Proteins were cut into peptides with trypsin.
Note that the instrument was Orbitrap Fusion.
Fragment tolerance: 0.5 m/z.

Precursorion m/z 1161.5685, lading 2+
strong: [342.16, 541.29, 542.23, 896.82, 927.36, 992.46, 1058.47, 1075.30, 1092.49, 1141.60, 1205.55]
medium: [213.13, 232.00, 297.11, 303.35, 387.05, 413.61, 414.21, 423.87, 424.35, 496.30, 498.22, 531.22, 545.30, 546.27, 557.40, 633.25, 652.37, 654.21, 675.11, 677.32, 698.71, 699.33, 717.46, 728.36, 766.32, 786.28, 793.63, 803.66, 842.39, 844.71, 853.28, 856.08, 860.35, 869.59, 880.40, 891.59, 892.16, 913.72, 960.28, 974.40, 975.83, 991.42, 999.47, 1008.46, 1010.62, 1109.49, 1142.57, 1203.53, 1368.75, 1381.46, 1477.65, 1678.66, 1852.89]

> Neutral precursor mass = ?
2321.122 Da. Working: subtract the proton mass 1.00728 from the m/z, then multiply by 2.

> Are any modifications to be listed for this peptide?
Yes; oxidation on M15.

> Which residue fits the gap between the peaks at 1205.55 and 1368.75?
A gap of 163.20 fits tyrosine (Y), residue mass 163.06.

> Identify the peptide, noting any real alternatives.
IVEQALQDGYLTPSM[+15.9949]EAEVGR - 99%

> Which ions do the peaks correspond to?
ion	m/z
b2	213.13
y2	232.00
b3	342.16
y5	531.22
b5	541.29
b8-NH3	880.40
y16^2	891.59
y17^2	927.36
y9-NH3	974.40
y9	991.42
y10	1092.49
y11	1205.55
y12	1368.75
y17	1852.89

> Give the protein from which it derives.
Late competence development protein ComFB (Tery_1169, Q116P4), residues 6 to 26.

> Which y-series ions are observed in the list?
y2, y5, y9, y10, y11, y12, y16 and y17.